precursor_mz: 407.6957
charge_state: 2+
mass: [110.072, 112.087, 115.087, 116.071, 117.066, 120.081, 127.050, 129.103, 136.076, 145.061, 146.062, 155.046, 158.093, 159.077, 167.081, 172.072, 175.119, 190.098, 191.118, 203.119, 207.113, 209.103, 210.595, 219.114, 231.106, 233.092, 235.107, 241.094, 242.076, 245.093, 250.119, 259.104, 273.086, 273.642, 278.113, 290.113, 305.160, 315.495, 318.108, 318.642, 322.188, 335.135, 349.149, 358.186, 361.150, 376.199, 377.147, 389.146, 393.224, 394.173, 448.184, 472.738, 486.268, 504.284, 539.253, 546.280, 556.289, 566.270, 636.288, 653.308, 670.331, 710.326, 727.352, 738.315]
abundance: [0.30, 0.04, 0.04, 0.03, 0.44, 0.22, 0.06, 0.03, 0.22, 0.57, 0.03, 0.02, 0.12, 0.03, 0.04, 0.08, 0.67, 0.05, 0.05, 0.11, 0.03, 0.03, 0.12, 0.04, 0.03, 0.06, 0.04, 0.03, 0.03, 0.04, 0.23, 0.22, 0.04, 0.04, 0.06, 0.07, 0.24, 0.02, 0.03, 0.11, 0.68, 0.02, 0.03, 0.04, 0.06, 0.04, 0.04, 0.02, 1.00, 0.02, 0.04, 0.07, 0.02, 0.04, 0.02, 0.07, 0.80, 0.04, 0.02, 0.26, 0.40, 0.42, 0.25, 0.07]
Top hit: SGNYAFR
Confidence: almost certain
Modified residues: none | Calculated mass: 813.3770 Da | Precursor mass error: -0.1 ppm | Explained intensity: 80% | Bond coverage: 6 of 6 | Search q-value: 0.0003 | Protein match: Large ribosomal subunit protein bL20 (rplT, P55873) | Protein positions: 42-48 | Observed mass: 813.377 Da | Order not shown by the fragments: none
Fragment annotation:
immonium R-NH3 112.087
a(2)+ 117.066
immonium F 120.081
b(2)-H2O+ 127.050
immonium Y 136.076
b(2)+ 145.061
y(1)-NH3+ 158.093
int(GN) 172.072
y(1)+ 175.119
int(AF-CO) 191.118
int(YA-CO) 207.113
int(AF) 219.114
a(3)+ 231.106
int(YA) 235.107
b(3)-H2O+ 241.094
b(3)-NH3+ 242.076
int(NY-CO) 250.119
b(3)+ 259.104
int(NY) 278.113
y(2)-NH3+ 305.160
y(2)+ 322.188
int(GNY) 335.135
int(NYA) 349.149
y(3)-NH3+ 376.199
y(3)+ 393.224
y(4)+ 556.289
y(5)-NH3+ 653.308
y(5)+ 670.331
y(6)-NH3+ 710.326
y(6)+ 727.352

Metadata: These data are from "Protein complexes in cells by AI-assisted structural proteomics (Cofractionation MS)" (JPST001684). The biological material was derived from Bacillus subtilis subsp. subtilis str. 168. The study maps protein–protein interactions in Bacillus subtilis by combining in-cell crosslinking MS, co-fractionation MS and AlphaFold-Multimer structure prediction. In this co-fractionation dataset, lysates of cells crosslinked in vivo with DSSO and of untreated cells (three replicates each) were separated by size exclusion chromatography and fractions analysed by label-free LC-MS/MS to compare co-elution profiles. Sample details: strain: 168. Digestion of the proteins employed trypsin. The mass spectrometer used for acquisition was Q Exactive.